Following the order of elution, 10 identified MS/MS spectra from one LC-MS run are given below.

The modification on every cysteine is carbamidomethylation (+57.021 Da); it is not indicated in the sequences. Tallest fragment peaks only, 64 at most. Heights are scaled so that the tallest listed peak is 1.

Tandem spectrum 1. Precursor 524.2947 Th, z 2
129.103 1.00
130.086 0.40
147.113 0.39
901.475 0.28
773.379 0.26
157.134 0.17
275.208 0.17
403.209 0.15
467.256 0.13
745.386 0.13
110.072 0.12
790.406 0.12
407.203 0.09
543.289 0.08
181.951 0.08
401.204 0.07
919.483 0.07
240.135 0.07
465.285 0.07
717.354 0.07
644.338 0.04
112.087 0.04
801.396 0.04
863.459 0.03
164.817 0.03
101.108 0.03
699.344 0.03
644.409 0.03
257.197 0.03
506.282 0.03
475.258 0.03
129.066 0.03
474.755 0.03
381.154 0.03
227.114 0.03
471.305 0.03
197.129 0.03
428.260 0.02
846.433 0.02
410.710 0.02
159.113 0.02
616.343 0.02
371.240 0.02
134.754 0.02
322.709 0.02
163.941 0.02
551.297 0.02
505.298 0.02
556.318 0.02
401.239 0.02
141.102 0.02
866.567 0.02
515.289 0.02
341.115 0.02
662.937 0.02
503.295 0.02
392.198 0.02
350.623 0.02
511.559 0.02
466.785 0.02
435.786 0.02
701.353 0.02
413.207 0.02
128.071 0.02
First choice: ALSRDTEKK
Probability: 0.99
Modifications: none
Neutral mass: 1046.575 Da
Annotated peaks:
imm. K 101.108
imm. R-NH3 112.087
y1-H2O 129.103
y1-NH3 130.086
y1 147.113
a2 157.134
y2-H2O 257.197
y2 275.208
b4 428.260
y4 505.298
precursor-H2O^2+ 515.289
b5 543.289
a6 616.343
b6 644.338
a7 745.386
b7 773.379
y7-NH3 846.433
y7 863.459
b8 901.475

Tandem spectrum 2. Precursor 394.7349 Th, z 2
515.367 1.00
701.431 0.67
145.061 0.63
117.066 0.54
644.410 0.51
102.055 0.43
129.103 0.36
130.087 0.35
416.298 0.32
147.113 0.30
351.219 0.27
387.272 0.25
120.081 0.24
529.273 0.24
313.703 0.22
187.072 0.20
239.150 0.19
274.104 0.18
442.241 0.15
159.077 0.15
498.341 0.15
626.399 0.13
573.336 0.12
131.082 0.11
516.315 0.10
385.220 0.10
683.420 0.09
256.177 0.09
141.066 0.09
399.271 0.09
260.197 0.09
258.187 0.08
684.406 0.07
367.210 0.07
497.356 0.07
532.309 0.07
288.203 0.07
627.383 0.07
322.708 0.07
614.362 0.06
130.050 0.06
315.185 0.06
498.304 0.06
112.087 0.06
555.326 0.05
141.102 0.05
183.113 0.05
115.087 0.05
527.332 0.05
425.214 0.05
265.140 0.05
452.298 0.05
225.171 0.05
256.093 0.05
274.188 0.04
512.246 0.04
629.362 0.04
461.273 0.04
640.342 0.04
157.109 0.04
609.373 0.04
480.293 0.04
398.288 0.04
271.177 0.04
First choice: SGEVRIK
Probability: 0.98
Modifications: none
Neutral mass: 787.455 Da
Annotated peaks:
imm. E 102.055
imm. R-NH3 112.087
a2 117.066
y1-H2O 129.103
y1-NH3 130.087
b2 145.061
y1 147.113
int. GE-CO 159.077
int. GE 187.072
b3-H2O 256.093
int. VR 256.177
y4^2+ 258.187
y2 260.197
b5^2+ 265.140
b3 274.104
y5-H2O^2+ 313.703
y5^2+ 322.708
y6^2+ 351.219
int. EVR-H2O 367.210
int. EVR 385.220
y3-H2O 398.288
y3-NH3 399.271
y3 416.298
int. GEVR 442.241
y4-H2O 497.356
int. EVRI 498.304
y4-NH3 498.341
b5-NH3 512.246
y4 515.367
b5 529.273
y5-H2O 626.399
y5-NH3 627.383
y5 644.410
y6-H2O 683.420
y6-NH3 684.406
y6 701.431

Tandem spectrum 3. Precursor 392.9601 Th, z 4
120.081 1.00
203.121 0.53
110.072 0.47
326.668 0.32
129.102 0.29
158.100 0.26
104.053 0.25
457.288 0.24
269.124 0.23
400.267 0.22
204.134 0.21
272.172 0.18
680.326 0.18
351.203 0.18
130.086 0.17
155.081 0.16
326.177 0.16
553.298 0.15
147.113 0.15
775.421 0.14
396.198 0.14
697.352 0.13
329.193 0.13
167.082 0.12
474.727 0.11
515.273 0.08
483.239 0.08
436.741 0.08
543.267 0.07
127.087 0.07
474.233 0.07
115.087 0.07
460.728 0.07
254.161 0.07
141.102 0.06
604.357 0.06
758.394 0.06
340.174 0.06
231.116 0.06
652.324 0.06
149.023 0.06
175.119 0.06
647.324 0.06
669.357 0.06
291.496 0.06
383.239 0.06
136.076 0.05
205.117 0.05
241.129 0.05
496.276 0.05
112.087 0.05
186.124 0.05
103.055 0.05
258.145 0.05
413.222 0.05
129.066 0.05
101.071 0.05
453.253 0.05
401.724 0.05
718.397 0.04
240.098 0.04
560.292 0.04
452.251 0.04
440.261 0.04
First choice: QQRFHPGNFGPRK
Probability: 0.99
Modifications: none
Neutral mass: 1567.811 Da
Annotated peaks:
a1 101.071
imm. H 110.072
imm. R-NH3 112.087
imm. F 120.081
int. PG-CO 127.087
y1-H2O 129.102
y1-NH3 130.086
y1 147.113
int. PG 155.081
b2-NH3 240.098
int. PR 254.161
int. PGN 269.124
y8^3+ 291.496
b5-H2O^2+ 340.174
y3-NH3 383.239
b3-NH3 396.198
y3 400.267
b3 413.222
y8^2+ 436.741
y4-NH3 440.261
y4 457.288
b8-H2O^2+ 474.233
b8-NH3^2+ 474.727
b8^2+ 483.239
b4-NH3 543.267
b4 560.292
y5 604.357
a5 669.357
b5-NH3 680.326
b5 697.352
y6 718.397
y7-NH3 758.394
y7 775.421

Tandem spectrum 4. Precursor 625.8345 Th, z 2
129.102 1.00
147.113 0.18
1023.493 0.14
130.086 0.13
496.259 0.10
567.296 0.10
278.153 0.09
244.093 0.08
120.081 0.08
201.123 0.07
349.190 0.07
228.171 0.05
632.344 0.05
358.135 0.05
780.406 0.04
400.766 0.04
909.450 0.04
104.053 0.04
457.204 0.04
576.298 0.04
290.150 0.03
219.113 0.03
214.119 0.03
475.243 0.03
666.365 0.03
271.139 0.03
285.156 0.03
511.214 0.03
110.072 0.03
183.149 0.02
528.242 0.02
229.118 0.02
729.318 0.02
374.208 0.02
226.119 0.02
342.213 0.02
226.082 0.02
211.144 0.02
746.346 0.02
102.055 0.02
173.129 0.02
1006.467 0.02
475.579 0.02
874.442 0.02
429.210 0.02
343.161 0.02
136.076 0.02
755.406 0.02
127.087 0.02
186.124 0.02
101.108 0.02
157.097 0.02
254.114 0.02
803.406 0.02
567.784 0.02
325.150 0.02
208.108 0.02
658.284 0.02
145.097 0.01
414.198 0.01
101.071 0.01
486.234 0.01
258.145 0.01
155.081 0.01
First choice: VKNENVAFAMK
Probability: 0.99
Modifications: none
Neutral mass: 1249.654 Da
Annotated peaks:
imm. K 101.108
imm. E 102.055
imm. M 104.053
imm. F 120.081
y1-H2O 129.102
y1-NH3 130.086
y1 147.113
b2-NH3 211.144
b2 228.171
y2 278.153
int. NVA 285.156
int. AFA 290.150
int. ENV-H2O 325.150
b3 342.213
int. ENV 343.161
y3 349.190
int. NEN 358.135
int. ENVA 414.198
int. NENV 457.204
int. KNEN 486.234
y4 496.259
y5 567.296
y10-NH3^2+ 567.784
y10^2+ 576.298
y6 666.365
b7 755.406
y7 780.406
y8 909.450
y9-NH3 1006.467
y9 1023.493

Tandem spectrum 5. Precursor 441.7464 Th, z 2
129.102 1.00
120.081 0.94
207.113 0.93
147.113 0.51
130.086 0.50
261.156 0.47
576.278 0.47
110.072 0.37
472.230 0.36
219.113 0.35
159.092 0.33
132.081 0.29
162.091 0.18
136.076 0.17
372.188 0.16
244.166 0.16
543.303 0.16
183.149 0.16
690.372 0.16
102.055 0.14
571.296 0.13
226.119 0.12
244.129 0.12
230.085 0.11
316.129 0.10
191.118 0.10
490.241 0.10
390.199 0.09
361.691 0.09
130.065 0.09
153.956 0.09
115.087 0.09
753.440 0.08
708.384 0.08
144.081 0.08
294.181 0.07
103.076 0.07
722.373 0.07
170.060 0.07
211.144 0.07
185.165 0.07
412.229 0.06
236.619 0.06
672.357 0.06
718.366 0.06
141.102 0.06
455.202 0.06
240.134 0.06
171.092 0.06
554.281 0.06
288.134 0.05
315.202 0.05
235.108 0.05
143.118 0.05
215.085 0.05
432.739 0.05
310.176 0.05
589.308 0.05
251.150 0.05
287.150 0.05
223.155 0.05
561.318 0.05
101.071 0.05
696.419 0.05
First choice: EGFRVFK
Probability: 0.99
Modifications: none
Neutral mass: 881.478 Da
Annotated peaks:
a1 102.055
imm. F 120.081
y1-H2O 129.102
y1-NH3 130.086
y1 147.113
b4-H2O^2+ 236.619
y2 294.181
b3-H2O 316.129
precursor-H2O^2+ 432.739
b4-H2O 472.230
b4 490.241
a5 561.318
b5-H2O 571.296
b5 589.308
y5 696.419
b6-H2O 718.366
y6 753.440

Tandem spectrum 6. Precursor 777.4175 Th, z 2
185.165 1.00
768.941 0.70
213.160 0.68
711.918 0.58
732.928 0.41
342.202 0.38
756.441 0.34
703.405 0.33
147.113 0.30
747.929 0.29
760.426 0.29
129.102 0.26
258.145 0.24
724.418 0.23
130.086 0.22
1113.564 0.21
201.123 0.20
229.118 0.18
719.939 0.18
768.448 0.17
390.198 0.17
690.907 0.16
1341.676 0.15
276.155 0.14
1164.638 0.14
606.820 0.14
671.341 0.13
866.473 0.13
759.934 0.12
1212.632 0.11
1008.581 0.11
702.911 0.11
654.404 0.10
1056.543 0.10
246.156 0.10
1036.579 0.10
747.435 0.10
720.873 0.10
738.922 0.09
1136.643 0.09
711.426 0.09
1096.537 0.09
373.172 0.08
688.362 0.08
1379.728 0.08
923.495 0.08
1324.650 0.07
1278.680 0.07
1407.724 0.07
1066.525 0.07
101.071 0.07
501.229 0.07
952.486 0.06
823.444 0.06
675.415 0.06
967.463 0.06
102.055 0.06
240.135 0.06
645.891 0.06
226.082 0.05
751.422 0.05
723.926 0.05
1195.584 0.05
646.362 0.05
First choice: IVEVGPRDGLQNEK
Probability: 0.99
Modifications: none
Neutral mass: 1552.820 Da
Annotated peaks:
imm. Q 101.071
imm. E 102.055
y1-H2O 129.102
y1-NH3 130.086
y1 147.113
a2 185.165
int. VE-CO 201.123
b2 213.160
int. VE 229.118
y2-H2O 258.145
y2 276.155
b3 342.202
y3-NH3 373.172
y3 390.198
y4-NH3 501.229
y11^2+ 606.820
y12^2+ 671.341
y6 688.362
y13^2+ 720.873
b8 866.473
b9 923.495
a10 1008.581
b10 1036.579
y9 1056.543
y10-NH3 1096.537
y10 1113.564
a11 1136.643
b11 1164.638
y11 1212.632
b12 1278.680
y12-NH3 1324.650
y12 1341.676
a13 1379.728
b13 1407.724

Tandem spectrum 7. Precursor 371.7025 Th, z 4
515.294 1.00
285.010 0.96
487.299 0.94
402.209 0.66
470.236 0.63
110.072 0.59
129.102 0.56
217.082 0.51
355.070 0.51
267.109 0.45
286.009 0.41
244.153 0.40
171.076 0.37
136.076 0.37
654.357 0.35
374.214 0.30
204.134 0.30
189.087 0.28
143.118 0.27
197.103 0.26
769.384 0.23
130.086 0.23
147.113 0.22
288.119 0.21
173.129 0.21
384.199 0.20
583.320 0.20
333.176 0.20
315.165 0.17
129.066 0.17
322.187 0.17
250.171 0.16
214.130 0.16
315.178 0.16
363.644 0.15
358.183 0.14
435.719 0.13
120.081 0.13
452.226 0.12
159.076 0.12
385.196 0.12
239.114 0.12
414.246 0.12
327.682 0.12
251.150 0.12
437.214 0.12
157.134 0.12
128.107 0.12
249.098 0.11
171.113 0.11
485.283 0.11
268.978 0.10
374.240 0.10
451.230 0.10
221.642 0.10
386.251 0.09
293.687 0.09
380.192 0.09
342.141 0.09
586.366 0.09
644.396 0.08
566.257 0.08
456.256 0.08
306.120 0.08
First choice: GRTSLVTDAIHEGK
Probability: 0.99
Modifications: none
Neutral mass: 1482.781 Da
Annotated peaks:
imm. H 110.072
y1-H2O 129.102
y1-NH3 130.086
y1 147.113
b2-NH3 197.103
y2 204.134
b2 214.130
int. TDA 288.119
y3-H2O 315.165
b3 315.178
int. AIH 322.187
y6^2+ 327.682
y3 333.176
a4 374.214
int. IHE 380.192
b4-H2O 384.199
y7^2+ 385.196
b4 402.209
y8^2+ 435.719
int. DAIH 437.214
int. AIHE 451.230
y4-H2O 452.226
y4 470.236
a5 487.299
b5 515.294
y5 583.320
y6 654.357
y7 769.384

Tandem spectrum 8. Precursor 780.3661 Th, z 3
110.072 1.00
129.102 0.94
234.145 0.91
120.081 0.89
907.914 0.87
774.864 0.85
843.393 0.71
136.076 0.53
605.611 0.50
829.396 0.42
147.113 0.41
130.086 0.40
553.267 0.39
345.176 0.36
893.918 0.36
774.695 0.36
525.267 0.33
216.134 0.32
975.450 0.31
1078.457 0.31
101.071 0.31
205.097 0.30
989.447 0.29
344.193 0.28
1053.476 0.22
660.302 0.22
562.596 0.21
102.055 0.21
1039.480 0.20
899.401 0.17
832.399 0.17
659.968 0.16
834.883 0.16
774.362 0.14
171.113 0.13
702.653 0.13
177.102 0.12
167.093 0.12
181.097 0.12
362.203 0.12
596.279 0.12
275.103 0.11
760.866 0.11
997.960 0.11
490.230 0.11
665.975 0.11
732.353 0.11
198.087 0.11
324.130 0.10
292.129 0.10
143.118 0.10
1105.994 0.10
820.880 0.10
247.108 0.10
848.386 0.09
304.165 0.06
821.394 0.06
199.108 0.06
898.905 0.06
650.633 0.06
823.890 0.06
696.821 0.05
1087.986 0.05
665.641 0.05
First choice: FGVEQDRMDRSAVGHEYQSK
Probability: 0.99
Modifications: none
Neutral mass: 2338.076 Da
Annotated peaks:
imm. Q 101.071
imm. E 102.055
imm. H 110.072
imm. F 120.081
y1-H2O 129.102
y1-NH3 130.086
imm. Y 136.076
int. AV-CO 143.118
y1 147.113
int. AV 171.113
a2 177.102
b2 205.097
y2-H2O 216.134
y2 234.145
int. YQ 292.129
b3 304.165
int. GHE 324.130
y3-H2O 344.193
y3-NH3 345.176
y3 362.203
y4 525.267
y10^2+ 553.267
b12^2+ 696.821
precursor-H2O^3+ 774.362
precursor-NH3^3+ 774.695
b14^2+ 774.864
y14-NH3^2+ 823.890
b7 832.399
b15-NH3^2+ 834.883
b15^2+ 843.393
y7 848.386
b16-H2O^2+ 898.905
b16-NH3^2+ 899.401
b16^2+ 907.914
b17^2+ 989.447
b18^2+ 1053.476
b9 1078.457
b19-H2O^2+ 1087.986

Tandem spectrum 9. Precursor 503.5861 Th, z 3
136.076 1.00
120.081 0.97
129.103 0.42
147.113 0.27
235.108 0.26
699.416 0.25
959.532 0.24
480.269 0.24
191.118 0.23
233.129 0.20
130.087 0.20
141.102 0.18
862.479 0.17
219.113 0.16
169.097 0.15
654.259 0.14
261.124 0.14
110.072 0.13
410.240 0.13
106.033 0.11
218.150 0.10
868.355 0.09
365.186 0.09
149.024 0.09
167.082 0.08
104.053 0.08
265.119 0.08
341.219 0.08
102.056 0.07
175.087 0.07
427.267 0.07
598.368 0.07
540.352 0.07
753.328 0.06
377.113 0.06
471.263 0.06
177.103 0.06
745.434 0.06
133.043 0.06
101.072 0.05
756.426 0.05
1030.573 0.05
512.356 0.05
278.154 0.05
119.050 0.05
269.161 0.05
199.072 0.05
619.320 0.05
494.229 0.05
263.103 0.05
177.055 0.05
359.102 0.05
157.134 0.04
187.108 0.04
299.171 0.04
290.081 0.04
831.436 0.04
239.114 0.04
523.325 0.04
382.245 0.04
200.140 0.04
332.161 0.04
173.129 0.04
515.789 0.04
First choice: KIANITDVCESMK
Probability: 0.99
Modifications: only the fixed ones
Neutral mass: 1507.736 Da
Annotated peaks:
imm. E 102.056
imm. M 104.053
y1-H2O 129.103
y1-NH3 130.087
imm. C(cam) 133.043
y1 147.113
y2-NH3 261.124
y2 278.154
y3 365.186
b4-NH3 410.240
b4 427.267
y4 494.229
a5 512.356
b5-NH3 523.325
b5 540.352
y5 654.259
y6 753.328
b7 756.426
y7 868.355
Probable co-eluting peptide: FAYPAPYTTRPPK, charge 3, m/z 503.60; its peaks: b2 219.113, y3 341.219, y5 598.368, y6 699.416, y7 862.479, y8 959.532, y9 1030.573

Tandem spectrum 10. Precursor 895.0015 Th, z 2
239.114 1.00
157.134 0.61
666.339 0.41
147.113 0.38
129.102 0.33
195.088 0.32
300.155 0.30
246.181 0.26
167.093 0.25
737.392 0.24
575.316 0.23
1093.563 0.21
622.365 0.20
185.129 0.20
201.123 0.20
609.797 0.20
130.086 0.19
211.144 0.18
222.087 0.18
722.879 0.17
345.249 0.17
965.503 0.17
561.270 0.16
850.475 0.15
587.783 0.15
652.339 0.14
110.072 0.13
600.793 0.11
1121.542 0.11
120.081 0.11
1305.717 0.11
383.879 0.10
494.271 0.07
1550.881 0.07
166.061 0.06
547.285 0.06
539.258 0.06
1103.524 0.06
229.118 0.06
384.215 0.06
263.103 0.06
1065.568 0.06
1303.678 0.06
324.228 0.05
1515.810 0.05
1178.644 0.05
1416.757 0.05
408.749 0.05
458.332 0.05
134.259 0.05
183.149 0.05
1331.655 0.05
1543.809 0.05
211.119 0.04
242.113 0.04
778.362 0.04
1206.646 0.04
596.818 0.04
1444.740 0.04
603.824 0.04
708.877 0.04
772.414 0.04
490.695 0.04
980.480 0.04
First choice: THPGNRDLETPIIVVK
Probability: 0.99
Modifications: none
Neutral mass: 1787.988 Da
Annotated peaks:
imm. H 110.072
y1-H2O 129.102
y1-NH3 130.086
y1 147.113
int. PI-CO 183.149
int. DL-CO 201.123
a2 211.119
int. PI 211.144
int. DL 229.118
b2 239.114
y2 246.181
int. PII 324.228
y3 345.249
y4 458.332
b10^2+ 561.270
b11-H2O^2+ 600.793
b11^2+ 609.797
b12^2+ 666.339
b13^2+ 722.879
b14^2+ 772.414
b7 778.362
b10-H2O 1103.524
b10 1121.542
a12 1303.678
b12 1331.655
a13 1416.757
b13 1444.740
b14 1543.809
y14 1550.881

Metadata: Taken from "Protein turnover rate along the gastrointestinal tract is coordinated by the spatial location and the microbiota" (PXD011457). Sample from Mus musculus. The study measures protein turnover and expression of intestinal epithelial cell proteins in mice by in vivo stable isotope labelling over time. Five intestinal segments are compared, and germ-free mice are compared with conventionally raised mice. Sample conditions: fraction: SAX fraction pH 11. Digestion enzyme: trypsin. Precursor fragmentation: HCD.